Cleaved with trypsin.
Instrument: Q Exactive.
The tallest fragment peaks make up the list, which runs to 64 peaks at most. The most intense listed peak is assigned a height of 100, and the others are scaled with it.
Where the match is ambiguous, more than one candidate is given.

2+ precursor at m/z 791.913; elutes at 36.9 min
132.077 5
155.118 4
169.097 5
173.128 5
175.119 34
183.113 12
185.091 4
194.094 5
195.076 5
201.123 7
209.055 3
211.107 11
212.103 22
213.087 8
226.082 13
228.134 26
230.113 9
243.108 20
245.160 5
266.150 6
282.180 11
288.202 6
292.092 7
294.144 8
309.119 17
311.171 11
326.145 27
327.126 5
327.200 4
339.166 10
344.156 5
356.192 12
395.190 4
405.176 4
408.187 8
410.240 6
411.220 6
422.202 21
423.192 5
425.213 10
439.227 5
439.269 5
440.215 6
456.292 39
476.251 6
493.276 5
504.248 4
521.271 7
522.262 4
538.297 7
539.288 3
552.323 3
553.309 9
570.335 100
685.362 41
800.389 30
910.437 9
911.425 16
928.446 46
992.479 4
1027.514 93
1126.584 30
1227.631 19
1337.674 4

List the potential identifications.
LNQTVVQDDNPAIR
Reliability: firm, 99%

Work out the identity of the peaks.
570.335 (y(5)), 1027.514 (y(9)), 928.446 (y(8)), 685.362 (y(6)), 456.292 (y(4)), 175.119 (y(1)), 800.389 (y(7)), 1126.584 (y(10)), 326.145 (internal NQT-H2O), 228.134 (b(2)), 212.103 (internal NP), 243.108 (internal NQ), 1227.631 (y(11)), 911.425 (y(8)-NH3), 183.113 (internal TV-H2O), 356.192 (b(3)), 211.107 (b(2)-NH3), 282.180 (internal PAI), 339.166 (b(3)-NH3), 553.309 (y(5)-NH3), 910.437 (y(8)-H2O), 230.113 (internal QT), 538.297 (b(5)-H2O), 201.123 (internal TV), 440.215 (b(4)-NH3), 288.202 (y(2)), 173.128 (internal TV-CO), 439.227 (b(4)-H2O), 169.097 (internal PA), 344.156 (internal NQT), 439.269 (y(4)-NH3), 1337.674 (y(12)-H2O), 327.200 (internal VVQ)

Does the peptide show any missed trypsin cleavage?
No.

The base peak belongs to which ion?
What appears at m/z 570.335 is y(5), namely the last 5 residues (NPAIR), charge 1+.

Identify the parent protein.
Large ribosomal subunit protein uL30 (rpmD, A0A0B6AME8), residues 32 to 45.